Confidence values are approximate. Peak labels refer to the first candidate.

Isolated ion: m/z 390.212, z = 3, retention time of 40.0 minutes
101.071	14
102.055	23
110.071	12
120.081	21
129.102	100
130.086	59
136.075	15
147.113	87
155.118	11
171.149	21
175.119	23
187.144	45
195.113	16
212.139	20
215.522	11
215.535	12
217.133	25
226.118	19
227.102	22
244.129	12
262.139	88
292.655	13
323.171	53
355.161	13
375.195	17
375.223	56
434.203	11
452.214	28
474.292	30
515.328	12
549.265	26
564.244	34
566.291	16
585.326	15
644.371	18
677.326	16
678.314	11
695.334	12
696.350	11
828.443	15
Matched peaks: {"101.071": "imm Q", "102.055": "imm E", "129.102": "y1-H2O", "130.086": "y1-NH3", "147.113": "y1", "227.102": "internal-PE", "244.129": "y2-H2O", "262.139": "y2", "323.171": "b3-H2O", "355.161": "internal-PEQ", "375.223": "y3", "474.292": "y4", "549.265": "b5-H2O", "585.326": "y5-NH3", "677.326": "b6-H2O", "678.314": "b6-NH3", "695.334": "b6", "828.443": "y7"}
Top hit: [Delta:H(2)C(2)]-EGKPEQVIDK
Match confidence: fairly high
Mods: an acetaldehyde adduct on the N-terminus
Intensity explained: 61%
Cleavages seen: 5 of 9
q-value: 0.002
From protein: Elongation factor Ts (tsf, B9L8B2)
Measured neutral mass: 1167.614 Da

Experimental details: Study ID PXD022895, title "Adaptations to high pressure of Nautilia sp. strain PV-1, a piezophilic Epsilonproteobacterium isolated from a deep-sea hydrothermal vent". The specimen is from Nautilia sp. PV-1. Peptides were produced with trypsin as the protease. What were the spectra measured on? Q Exactive HF.